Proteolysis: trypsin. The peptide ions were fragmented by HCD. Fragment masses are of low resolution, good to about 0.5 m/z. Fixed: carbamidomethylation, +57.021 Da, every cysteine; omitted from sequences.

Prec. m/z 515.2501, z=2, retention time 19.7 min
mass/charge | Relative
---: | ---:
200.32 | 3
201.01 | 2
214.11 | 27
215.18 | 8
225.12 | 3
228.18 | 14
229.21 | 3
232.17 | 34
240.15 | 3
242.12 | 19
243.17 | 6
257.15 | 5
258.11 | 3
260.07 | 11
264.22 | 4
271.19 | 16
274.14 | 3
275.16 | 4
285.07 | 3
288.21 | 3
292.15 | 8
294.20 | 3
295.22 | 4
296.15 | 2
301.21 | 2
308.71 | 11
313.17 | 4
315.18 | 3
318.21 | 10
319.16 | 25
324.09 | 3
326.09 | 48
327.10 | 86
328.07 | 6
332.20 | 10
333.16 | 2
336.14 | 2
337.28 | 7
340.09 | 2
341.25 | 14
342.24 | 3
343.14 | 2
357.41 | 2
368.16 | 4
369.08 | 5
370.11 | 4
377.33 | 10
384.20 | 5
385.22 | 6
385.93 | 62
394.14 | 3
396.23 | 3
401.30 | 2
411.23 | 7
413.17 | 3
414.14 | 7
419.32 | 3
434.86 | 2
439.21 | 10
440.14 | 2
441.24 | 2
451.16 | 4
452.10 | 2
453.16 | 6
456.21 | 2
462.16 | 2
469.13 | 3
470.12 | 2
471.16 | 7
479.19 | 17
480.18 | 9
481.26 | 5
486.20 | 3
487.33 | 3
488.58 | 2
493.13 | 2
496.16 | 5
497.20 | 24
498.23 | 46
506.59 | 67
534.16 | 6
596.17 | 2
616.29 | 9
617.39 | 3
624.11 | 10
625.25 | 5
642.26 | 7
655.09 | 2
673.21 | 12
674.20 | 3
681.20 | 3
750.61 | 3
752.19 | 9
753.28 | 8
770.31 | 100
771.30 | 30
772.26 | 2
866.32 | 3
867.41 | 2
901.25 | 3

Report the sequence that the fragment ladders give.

The precursor sits at m/z 515.2501 with charge 2+, so the neutral mass is 1028.486 Da.

y ladder from the C-terminus, baseline water + proton = 19.018:
y2 275.16: +256.14 = a gap consistent with K/Q + K/Q
y3 332.20: +57.04 = G
y4 479.19: +146.99 = F
y5 616.29: +137.10 = H
y6 673.21: +56.92 = G
y7 770.31: +97.10 = P
End of the y ladder to MH+: 259.18 = tentatively C(+57.02) + V, or K/Q + M, order unknown

b ladder, starting at 1.007 for a proton, read from the N-terminus:
b2 260.07: +259.06 = tentatively C(+57.02) + V, or K/Q + M, order unknown
b4 414.14: +154.07 = tentatively G + P, order unknown

Sequence with mass gaps: <gap 259.06>PGHFG<gap 256.14>.

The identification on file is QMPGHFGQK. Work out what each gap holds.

259.06: QM, 259.099 by calculation
256.14: QK, 256.154 by calculation
Total: 1028.486 Da calculated, 1028.486 Da from the precursor.

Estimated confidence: 0.99
Annotated peaks:
m/z 275.16: y2
m/z 332.20: y3
m/z 479.19: y4
m/z 616.29: y5
m/z 308.71: y5++
m/z 673.21: y6
m/z 770.31: y7
m/z 385.93: y7++
m/z 260.07: b2
m/z 414.14: b4
m/z 257.15: y2-H2O
m/z 462.16: y4-NH3
m/z 242.12: b2-H2O
m/z 340.09: b3-NH3
m/z 534.16: b5-NH3
m/z 681.20: b6-NH3
m/z 866.32: b8-NH3
m/z 232.17: a2
m/z 506.59: parent-H2O++
m/z 617.39: y5 M+1
m/z 674.20: y6 M+1
m/z 771.30: y7 M+1